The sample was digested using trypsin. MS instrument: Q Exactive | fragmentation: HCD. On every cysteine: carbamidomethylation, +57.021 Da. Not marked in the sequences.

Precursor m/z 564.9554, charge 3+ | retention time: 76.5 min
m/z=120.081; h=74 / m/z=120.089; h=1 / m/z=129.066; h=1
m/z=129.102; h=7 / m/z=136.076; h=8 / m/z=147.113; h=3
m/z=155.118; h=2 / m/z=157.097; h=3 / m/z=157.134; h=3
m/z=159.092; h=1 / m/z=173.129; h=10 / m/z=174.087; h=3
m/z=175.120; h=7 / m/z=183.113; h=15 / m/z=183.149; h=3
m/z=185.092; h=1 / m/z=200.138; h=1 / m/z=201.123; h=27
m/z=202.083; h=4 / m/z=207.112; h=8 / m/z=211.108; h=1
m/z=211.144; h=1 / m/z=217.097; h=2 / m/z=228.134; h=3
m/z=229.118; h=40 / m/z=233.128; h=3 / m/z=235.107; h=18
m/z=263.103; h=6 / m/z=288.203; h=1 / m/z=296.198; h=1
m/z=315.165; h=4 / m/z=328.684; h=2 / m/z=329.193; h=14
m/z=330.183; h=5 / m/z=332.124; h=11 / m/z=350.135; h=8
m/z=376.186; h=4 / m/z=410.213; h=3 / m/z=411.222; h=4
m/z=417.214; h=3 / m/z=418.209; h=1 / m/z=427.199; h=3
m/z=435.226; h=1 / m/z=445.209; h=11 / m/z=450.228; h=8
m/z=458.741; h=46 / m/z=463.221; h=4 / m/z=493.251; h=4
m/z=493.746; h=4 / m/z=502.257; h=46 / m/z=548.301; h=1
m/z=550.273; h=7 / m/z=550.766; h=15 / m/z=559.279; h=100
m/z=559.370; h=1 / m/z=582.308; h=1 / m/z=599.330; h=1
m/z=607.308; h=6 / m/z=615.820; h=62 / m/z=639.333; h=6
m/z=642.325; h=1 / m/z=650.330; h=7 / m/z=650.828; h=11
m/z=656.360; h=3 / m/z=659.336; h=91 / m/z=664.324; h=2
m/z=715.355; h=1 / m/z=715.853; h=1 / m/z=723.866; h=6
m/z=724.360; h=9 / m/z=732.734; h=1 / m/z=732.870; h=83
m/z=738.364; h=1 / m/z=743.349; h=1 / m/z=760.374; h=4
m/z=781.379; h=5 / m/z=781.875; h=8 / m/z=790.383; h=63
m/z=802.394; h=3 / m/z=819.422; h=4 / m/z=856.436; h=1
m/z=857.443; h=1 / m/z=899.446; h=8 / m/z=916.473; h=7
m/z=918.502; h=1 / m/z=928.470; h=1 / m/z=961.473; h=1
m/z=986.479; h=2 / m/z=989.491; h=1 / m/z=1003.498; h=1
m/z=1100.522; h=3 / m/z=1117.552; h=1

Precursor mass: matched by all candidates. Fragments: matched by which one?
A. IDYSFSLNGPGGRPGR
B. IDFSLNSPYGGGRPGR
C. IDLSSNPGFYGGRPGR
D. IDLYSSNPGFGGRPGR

B (IDFSLNSPYGGGRPGR).

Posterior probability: 99%
What each peak is:
120.081 → immonium F
136.076 → immonium Y
157.097 → SP-CO internal
174.087 → NS-CO internal
175.120 → y1
185.092 → SP internal
200.138 → LN-CO internal
201.123 → a2
202.083 → NS internal
207.112 → FS-CO internal
211.108 → b2-H2O
217.097 → FS-H2O internal
228.134 → LN internal
229.118 → b2
235.107 → FS internal
263.103 → DF internal
315.165 → SLN internal
328.684 → y7++
329.193 → y3
332.124 → DFS-H2O internal
350.135 → DFS internal
376.186 → b3
410.213 → y8++
435.226 → a4
445.209 → b4-H2O
450.228 → y9-NH3++
458.741 → y9++
463.221 → b4
493.251 → y10-H2O++
493.746 → y10-NH3++
502.257 → y10++
550.273 → y11-H2O++
550.766 → y11-NH3++
559.279 → y11++
582.308 → y6-NH3
607.308 → y12-NH3++
615.820 → y12++
639.333 → y7-NH3
650.330 → y13-H2O++
650.828 → y13-NH3++
656.360 → y7
659.336 → y13++
723.866 → y14-H2O++
724.360 → y14-NH3++
732.870 → y14++
781.379 → y15-H2O++
781.875 → y15-NH3++
790.383 → y15++
802.394 → y8-NH3
819.422 → y8
899.446 → y9-NH3
916.473 → y9
986.479 → y10-NH3
1003.498 → y10
1100.522 → y11-NH3
1117.552 → y11